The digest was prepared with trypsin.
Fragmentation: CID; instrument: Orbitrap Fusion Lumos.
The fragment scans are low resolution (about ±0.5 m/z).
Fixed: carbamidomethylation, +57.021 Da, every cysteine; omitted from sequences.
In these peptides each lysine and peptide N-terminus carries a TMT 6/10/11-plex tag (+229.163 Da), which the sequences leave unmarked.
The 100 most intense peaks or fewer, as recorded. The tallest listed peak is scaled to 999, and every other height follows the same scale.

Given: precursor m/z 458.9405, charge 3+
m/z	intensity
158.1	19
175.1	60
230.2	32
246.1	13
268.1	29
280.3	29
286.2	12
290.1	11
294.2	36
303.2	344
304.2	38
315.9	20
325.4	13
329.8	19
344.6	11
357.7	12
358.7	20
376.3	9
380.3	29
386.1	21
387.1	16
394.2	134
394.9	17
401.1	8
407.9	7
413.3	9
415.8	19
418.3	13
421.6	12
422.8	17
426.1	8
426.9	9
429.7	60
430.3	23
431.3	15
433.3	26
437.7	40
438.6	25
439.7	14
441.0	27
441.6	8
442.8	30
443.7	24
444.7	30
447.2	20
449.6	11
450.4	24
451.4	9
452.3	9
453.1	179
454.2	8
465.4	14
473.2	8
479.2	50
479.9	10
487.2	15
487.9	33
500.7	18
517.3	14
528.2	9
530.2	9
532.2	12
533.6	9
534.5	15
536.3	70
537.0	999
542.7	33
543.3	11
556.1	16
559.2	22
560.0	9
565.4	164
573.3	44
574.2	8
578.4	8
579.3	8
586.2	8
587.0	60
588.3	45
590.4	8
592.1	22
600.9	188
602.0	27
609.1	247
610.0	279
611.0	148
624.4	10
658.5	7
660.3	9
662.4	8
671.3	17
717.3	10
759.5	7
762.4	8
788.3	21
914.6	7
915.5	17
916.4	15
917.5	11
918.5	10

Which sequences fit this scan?
KAEAVDGAR
Est. probability: 0.99

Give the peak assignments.
m/z 175.1: y1 +R
m/z 303.2: y3 +GA
m/z 588.3: y6 +AVD
m/z 788.3: y8 +AE
m/z 394.2: b3(2+) +KAE
m/z 429.7: b4(2+) +A
m/z 479.2: b5(2+) +V
m/z 537.0: b6(2+) +D
m/z 565.4: b7(2+) +G
m/z 600.9: b8(2+) +A
m/z 453.1: prec-H2O(3+)

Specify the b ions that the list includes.
b3, b4, b5, b6, b7 and b8.